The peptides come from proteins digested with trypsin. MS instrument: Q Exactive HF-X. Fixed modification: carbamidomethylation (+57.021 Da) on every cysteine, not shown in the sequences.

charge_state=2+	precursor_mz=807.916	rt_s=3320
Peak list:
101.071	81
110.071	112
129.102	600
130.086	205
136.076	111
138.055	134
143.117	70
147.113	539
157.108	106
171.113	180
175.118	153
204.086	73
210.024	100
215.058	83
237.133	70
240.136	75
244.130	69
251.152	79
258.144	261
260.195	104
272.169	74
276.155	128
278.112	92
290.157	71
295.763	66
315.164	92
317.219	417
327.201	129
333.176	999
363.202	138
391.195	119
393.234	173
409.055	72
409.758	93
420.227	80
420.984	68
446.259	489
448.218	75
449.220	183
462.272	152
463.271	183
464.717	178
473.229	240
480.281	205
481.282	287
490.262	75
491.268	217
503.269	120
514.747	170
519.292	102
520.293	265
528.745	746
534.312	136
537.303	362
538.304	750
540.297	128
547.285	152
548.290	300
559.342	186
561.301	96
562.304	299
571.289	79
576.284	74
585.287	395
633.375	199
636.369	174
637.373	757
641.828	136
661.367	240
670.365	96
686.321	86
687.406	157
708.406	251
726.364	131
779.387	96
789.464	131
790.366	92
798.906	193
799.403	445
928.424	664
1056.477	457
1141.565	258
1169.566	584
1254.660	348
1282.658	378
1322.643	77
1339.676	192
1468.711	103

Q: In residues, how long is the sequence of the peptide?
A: 14 amino acid residues.

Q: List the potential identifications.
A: {"RHVFGESDQLIGEK": 0.99}

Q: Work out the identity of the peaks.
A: 101.071 Q immonium, 110.071 H immonium, 129.102 y1-H2O, 130.086 y1-NH3, 143.117 internal-IG-CO, 147.113 y1, 171.113 internal-IG, 237.133 internal-HV, 258.144 y2-H2O, 276.155 y2, 315.164 y3-H2O, 333.176 y3, 393.234 b3, 446.259 y4, 464.717 b8++, 528.745 b9++, 540.297 b4, 559.342 y5, 576.284 b10-H2O++, 585.287 b10++, 641.828 b11++, 670.365 y6-NH3, 687.406 y6, 726.364 b6, 798.906 prec-H2O++, 799.403 prec-NH3++, 928.424 b8, 1056.477 b9, 1141.565 a10, 1169.566 b10, 1254.660 a11, 1282.658 b11, 1322.643 b12-NH3, 1339.676 b12, 1468.711 b13

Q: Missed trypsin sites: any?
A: 1 found, after R1.

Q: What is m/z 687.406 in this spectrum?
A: m/z 687.406 = y6; the last 6 residues (QLIGEK), charge 1+.